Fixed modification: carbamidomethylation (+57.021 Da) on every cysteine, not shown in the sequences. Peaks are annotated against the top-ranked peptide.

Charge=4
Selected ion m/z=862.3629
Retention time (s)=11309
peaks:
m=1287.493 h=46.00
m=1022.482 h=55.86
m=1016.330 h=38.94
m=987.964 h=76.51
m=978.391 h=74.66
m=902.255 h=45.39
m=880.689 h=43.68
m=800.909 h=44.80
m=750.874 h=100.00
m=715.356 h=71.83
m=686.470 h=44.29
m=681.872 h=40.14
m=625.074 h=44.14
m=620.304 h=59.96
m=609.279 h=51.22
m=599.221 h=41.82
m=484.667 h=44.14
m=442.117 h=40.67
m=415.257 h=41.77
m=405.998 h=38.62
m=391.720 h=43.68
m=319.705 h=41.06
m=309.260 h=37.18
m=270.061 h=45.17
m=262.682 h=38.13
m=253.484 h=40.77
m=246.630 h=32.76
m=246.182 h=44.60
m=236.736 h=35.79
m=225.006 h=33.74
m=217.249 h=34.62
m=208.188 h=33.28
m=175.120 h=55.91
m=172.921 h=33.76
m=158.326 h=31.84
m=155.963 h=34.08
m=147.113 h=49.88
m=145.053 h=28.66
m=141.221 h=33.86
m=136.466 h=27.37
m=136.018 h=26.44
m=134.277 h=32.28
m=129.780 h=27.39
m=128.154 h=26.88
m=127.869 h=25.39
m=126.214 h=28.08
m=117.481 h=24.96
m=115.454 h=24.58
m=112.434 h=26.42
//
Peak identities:
y1: 147.113
y2: 246.182
b12^2: 609.279
b14^2: 715.356
b15^2: 750.874
y8: 978.391
b20^2: 1022.482
Call: CGSGPVHISGQHLVAVEEDAES[Phospho]EDEDEEDVK, 0.60
Precursor neutral mass: 3445.422 Da

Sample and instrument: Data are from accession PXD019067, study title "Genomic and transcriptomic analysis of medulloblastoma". This sample is of Mus musculus origin. The sample: material: cerebellar neural progenitor cells (primary culture); extract: phosphopeptides. Digested with trypsin. Instrument: LTQ Orbitrap Elite.